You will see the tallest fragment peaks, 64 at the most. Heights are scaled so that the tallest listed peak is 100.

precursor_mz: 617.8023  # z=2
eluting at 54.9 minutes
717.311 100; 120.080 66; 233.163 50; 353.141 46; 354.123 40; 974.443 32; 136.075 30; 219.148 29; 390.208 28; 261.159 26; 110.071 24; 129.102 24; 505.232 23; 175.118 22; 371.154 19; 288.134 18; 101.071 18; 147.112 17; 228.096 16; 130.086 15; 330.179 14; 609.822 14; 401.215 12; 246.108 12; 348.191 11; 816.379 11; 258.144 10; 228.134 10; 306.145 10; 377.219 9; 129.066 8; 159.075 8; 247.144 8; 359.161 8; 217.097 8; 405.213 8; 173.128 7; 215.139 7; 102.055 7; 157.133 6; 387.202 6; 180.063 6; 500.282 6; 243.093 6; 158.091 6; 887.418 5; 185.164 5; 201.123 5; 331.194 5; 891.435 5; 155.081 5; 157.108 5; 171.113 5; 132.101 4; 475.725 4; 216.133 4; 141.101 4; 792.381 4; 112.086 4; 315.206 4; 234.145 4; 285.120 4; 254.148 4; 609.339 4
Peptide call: IFSAVPDDSQR [99%]
Modified residues: none | Theoretical neutral mass: 1233.5990 Da | Explained intensity: 54% | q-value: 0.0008 | Measured neutral mass: 1233.590 Da | Order not shown by the fragments: I1-F2, P6-D7, S9-Q10
Fragment matches: {"immonium Q": 101.071, "immonium R-NH3": 112.086, "immonium F": 120.080, "y1-H2O": 157.108, "y1-NH3": 158.091, "internal SA": 159.075, "internal AV": 171.113, "y1": 175.118, "a2": 233.163, "internal SAV": 258.144, "b2": 261.159, "internal FSA-H2O": 288.134, "internal FSA": 306.145, "b3-H2O": 330.179, "b3": 348.191, "y6(2+)": 359.161, "y3": 390.208, "b4-H2O": 401.215, "internal FSAV": 405.213, "b5-H2O": 500.282, "y4": 505.232, "y6": 717.311, "y7": 816.379, "y8": 887.418, "y9": 974.443}

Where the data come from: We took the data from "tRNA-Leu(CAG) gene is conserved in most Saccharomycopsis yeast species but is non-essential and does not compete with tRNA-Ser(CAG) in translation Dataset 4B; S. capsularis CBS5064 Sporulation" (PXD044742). The biological source of the sample is Saccharomycopsis capsularis. Cells scraped from sporulation plates; PreOmics iST lysis, reduction, alkylation, LysC/trypsin digestion, with or without iST fractionation; C18 nanoLC (60 or 180 min) on Q Exactive, data-dependent top-12 HCD. The sample was digested using trypsin. Tandem mass spectra were obtained on Q Exactive by means of HCD fragmentation.